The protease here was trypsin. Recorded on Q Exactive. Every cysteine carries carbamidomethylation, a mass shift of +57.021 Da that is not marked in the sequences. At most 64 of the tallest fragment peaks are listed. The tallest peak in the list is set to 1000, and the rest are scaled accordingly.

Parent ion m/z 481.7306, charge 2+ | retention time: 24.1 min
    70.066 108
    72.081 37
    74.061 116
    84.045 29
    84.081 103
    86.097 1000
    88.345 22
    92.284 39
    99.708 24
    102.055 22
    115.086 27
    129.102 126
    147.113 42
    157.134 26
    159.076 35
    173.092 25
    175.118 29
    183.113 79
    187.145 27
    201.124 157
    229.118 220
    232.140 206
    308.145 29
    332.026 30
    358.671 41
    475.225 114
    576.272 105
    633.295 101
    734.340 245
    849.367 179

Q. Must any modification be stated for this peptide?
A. No, there is none to report.

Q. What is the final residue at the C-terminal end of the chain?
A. Arginine, written R.

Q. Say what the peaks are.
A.
- y1+, 175.118
- y2+, 232.140
- y5+, 475.225
- y6+, 576.272
- y7+, 633.295
- y8+, 734.340
- y9+, 849.367
- b2+, 229.118
- y7-H2O++, 308.145
- y8-H2O++, 358.671
- a2+, 201.124
- int TG, 159.076
- imm. T, 74.061
- imm. L/I, 86.097

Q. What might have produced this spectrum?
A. IDTGTGADGR, 0.99